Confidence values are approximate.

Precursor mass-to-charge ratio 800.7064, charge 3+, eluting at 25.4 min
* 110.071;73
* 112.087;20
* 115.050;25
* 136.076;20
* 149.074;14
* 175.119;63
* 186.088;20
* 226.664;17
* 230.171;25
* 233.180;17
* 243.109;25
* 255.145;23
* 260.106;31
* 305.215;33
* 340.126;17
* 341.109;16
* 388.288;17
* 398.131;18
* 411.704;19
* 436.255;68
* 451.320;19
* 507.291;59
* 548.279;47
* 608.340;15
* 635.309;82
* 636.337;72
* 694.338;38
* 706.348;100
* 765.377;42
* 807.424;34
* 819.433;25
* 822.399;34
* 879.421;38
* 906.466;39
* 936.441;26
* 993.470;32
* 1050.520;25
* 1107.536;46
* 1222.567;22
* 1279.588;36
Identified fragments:
112.087 → imm. R-NH3
115.050 → GG internal
175.119 → y1
186.088 → GQ internal
243.109 → GGQ internal
305.215 → intact tag
436.255 → b1
507.291 → b2
548.279 → y5
608.340 → a3
635.309 → y6
636.337 → b3
706.348 → y7
765.377 → b4
819.433 → y8
822.399 → b5
879.421 → b6
906.466 → y9
936.441 → b7
993.470 → b8
1050.520 → y11
1107.536 → y12
1222.567 → y13
1279.588 → y14
Putative peptide: [+304.2071]-MAEEGGGGQGDGGSSLASGSTQR 99%
Modified residues: a TMTpro tag on the N-terminus | Chemical formula: C87[13C]7H155N29[15N]2O40S | Monoisotopic mass: 2399.0944 Da | Intensity explained: 71% | Backbone bonds with an ion: 18 of 22 | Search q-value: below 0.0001 | Protein: F-box only protein 28 (FBXO28, Q9NVF7) | Location: 9-31 | Taxon: Homo sapiens | Measured neutral mass: 2399.097 Da | Residues the ladder does not order: G13-S14, G19-Q22

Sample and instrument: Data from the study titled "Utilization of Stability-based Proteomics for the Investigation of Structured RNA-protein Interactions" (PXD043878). Organism(s): Homo sapiens. Experimental condition: strain: LNCaP; material: nuclear lysate. Enzymatic digestion was performed using trypsin. Which instrument and fragmentation? Orbitrap Exploris 480 and HCD.